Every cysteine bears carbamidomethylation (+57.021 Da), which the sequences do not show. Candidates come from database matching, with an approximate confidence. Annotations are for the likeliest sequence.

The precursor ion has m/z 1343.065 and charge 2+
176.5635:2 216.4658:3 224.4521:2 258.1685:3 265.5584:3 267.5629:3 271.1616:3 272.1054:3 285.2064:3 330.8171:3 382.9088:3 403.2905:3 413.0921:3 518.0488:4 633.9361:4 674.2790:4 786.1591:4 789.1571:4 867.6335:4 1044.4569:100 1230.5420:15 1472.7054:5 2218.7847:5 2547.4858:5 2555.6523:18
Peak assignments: 1044.46 -> y10; 1230.54 -> y11
Proposed sequence: NSQEDVFYEDDIWPGENENGAEK (confidence 60%)

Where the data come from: Source organism: Mus musculus. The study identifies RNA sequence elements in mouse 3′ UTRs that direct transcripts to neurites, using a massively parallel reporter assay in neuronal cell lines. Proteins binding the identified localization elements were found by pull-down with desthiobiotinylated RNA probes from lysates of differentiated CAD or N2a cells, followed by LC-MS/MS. Sample details: material: RNA pull-down eluate from differentiated neuronal cell lysate; extract: desthiobiotinylated RNA affinity purification. Protease used: trypsin. These spectra were measured on Q Exactive HF. Note that fragments of known charge are reported as if singly charged.